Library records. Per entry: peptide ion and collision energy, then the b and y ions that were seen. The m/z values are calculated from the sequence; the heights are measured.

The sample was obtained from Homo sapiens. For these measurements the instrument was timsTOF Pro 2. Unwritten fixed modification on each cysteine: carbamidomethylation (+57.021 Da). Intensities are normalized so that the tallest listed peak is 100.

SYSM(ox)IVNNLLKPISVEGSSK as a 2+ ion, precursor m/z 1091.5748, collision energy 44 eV
```text
ion at 485.170, 68 b4
ion at 693.341, 65 y7
ion at 697.323, 100 b6
ion at 903.478, 41 y9
ion at 1031.573, 56 y10
ion at 1151.577, 71 b10
```

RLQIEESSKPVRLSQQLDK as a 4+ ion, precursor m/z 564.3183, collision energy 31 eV
```text
ion at 262.140, 42 y2
ion at 270.192, 9 b2
ion at 375.224, 21 y3
ion at 385.214, 28 b6(2+)
ion at 398.251, 48 b3
ion at 494.283, 35 y8(2+)
ion at 503.282, 29 y4
ion at 511.335, 100 b4
ion at 543.817, 20 y9(2+)
ion at 584.820, 12 b10(2+)
ion at 592.343, 93 y10(2+)
ion at 631.341, 30 y5
ion at 640.378, 58 b5
ion at 656.391, 41 y11(2+)
ion at 699.907, 82 y12(2+)
ion at 712.404, 28 b12(2+)
ion at 718.373, 26 y6
ion at 743.423, 80 y13(2+)
ion at 768.946, 7 b13(2+)
ion at 769.420, 31 b6
ion at 807.944, 70 y14(2+)
ion at 812.462, 17 b14(2+)
ion at 831.457, 8 y7
ion at 856.452, 42 b7
ion at 872.465, 29 y15(2+)
ion at 876.492, 31 b15(2+)
ion at 929.007, 23 y16(2+)
ion at 940.521, 32 b16(2+)
ion at 943.484, 20 b8
ion at 987.558, 15 y8
ion at 1071.579, 13 b9
ion at 1168.632, 16 b10
ion at 1183.679, 16 y10
```

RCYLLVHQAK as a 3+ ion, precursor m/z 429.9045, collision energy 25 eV
```text
ion at 317.139, 40 b2
ion at 346.208, 28 y3
ion at 480.202, 100 b3
ion at 483.267, 35 y4
ion at 535.782, 36 b8(2+)
ion at 566.303, 31 y9(2+)
ion at 582.336, 32 y5
ion at 593.286, 59 b4
ion at 695.420, 38 y6
ion at 706.370, 57 b5
ion at 805.439, 37 b6
ion at 808.504, 32 y7
```

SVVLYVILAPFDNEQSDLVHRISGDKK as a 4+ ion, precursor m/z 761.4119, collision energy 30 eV
```text
ion at 286.176, 77 b3
ion at 399.260, 98 b4
ion at 562.324, 75 b5
ion at 661.392, 99 b6
ion at 741.905, 56 y13(2+)
ion at 774.476, 44 b7
ion at 887.560, 54 b8
ion at 920.961, 78 y16(2+)
ion at 1043.022, 100 y18(2+)
ion at 1078.540, 85 y19(2+)
ion at 1135.082, 88 y20(2+)
ion at 1191.624, 84 y21(2+)
ion at 1241.158, 87 y22(2+)
```

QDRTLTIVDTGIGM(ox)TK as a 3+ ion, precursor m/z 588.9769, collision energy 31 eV
```text
ion at 358.190, 45 b6(2+)
ion at 395.196, 22 y3
ion at 400.194, 19 b3
ion at 414.732, 12 b7(2+)
ion at 452.217, 46 y4
ion at 464.267, 30 b8(2+)
ion at 469.237, 44 y9(2+)
ion at 521.780, 29 b9(2+)
ion at 525.779, 51 y10(2+)
ion at 565.301, 19 y5
ion at 572.304, 30 b10(2+)
ion at 614.326, 61 b5
ion at 622.323, 56 y6
ion at 683.368, 11 y13(2+)
ion at 715.373, 100 b6
ion at 723.371, 42 y7
ion at 759.385, 30 b14(2+)
ion at 828.457, 83 b7
ion at 838.398, 35 y8
ion at 927.526, 42 b8
ion at 937.466, 37 y9
ion at 1042.553, 25 b9
ion at 1050.550, 20 y10
ion at 1200.622, 21 b11
```

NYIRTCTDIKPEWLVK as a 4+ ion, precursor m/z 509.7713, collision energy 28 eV
```text
ion at 246.181, 76 y2
ion at 450.271, 62 y7(2+)
ion at 506.813, 85 y8(2+)
ion at 545.345, 38 y4
ion at 564.327, 64 y9(2+)
ion at 569.271, 57 b9(2+)
ion at 614.850, 90 y10(2+)
ion at 633.319, 71 b10(2+)
ion at 648.346, 25 b5
ion at 674.387, 47 y5
ion at 746.367, 32 b12(2+)
ion at 771.440, 100 y6
ion at 823.440, 46 y13(2+)
ion at 899.535, 15 y7
ion at 961.514, 26 y15(2+)
ion at 1012.619, 32 y8
ion at 1024.452, 46 b8
ion at 1137.536, 54 b9
```

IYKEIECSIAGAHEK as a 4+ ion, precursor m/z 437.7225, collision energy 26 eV
```text
ion at 363.201, 100 y7(2+)
ion at 413.214, 57 y3
ion at 534.292, 60 b4
ion at 541.273, 48 y5
ion at 612.310, 86 y6
ion at 725.394, 8 y7
ion at 736.364, 52 y13(2+)
ion at 812.426, 43 y8
ion at 936.450, 34 b7
ion at 972.457, 38 y9
```

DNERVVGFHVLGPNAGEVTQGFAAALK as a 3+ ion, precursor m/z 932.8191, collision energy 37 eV
```text
ion at 402.271, 43 y4
ion at 473.308, 51 y5
ion at 527.757, 54 b9(2+)
ion at 577.291, 75 b10(2+)
ion at 620.377, 49 y6
ion at 633.833, 55 b11(2+)
ion at 662.344, 73 b12(2+)
ion at 677.398, 46 y7
ion at 713.358, 62 b6
ion at 765.899, 67 y16(2+)
ion at 822.441, 76 y17(2+)
ion at 896.442, 72 b17(2+)
ion at 906.504, 35 y9
ion at 917.448, 31 b8
ion at 940.505, 25 y19(2+)
ion at 945.977, 100 b18(2+)
ion at 996.500, 51 b19(2+)
ion at 1005.573, 51 y10
ion at 1042.550, 17 y21(2+)
ion at 1054.506, 15 b9
ion at 1134.615, 60 y11
ion at 1153.575, 28 b10
ion at 1162.575, 78 b22(2+)
ion at 1191.637, 49 y12
ion at 1198.093, 59 b23(2+)
ion at 1266.659, 47 b11
ion at 1269.130, 56 b25(2+)
ion at 1323.680, 51 b12
ion at 1325.672, 40 b26(2+)
ion at 1530.791, 43 y16
```